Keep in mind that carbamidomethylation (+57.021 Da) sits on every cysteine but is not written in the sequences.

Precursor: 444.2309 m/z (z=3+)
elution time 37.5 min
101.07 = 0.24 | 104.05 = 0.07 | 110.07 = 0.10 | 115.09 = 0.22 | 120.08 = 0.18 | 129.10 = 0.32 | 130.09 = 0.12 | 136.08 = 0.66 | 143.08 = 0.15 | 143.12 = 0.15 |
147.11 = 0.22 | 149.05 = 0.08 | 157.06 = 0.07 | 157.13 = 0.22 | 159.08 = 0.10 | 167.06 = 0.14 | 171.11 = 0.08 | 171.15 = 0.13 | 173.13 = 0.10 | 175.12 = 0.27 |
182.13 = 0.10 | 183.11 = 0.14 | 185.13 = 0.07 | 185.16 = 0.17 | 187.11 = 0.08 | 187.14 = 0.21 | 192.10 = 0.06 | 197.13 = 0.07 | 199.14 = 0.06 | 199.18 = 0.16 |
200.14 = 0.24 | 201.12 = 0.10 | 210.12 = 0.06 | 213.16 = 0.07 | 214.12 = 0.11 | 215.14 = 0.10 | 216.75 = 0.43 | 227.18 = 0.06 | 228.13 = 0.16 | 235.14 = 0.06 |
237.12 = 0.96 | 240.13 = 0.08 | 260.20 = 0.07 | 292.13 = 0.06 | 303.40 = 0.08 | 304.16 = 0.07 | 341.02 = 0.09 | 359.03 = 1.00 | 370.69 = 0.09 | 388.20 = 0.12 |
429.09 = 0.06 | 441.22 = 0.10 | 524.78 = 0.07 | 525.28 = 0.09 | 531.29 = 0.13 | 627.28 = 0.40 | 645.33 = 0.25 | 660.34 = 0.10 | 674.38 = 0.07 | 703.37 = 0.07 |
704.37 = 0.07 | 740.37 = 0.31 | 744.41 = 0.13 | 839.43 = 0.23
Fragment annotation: y1 +R (175.12) | y2 +E (304.16) | y3 +H (441.22) | y5 +GE (627.28) | y6 +L (740.37) | y6++ (370.69) | y7 +V (839.43) | y9-H2O++ (524.78) | y9-NH3++ (525.28) | a2 (237.12) | immonium Q (101.07) | immonium H (110.07) | immonium Y (136.08)
Sequences that fit:
  TYQVVLGEHER (near certain, 99%)
Mods: none; Molecular formula: C58H91N17O19; Theoretical neutral mass: 1329.6677 Da; Precursor error: +2.4 ppm; Matched intensity: 33%; From protein: Chymotrypsin-like elastase family member 3B (Cela3b, Q9CQ52); Protein positions: 79-89; Order not shown by the fragments: T1-V4, G7-E8

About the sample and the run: Species in the dataset: Homo sapiens and Mus musculus. The peptides result from digestion with trypsin. Fragmentation was carried out by HCD.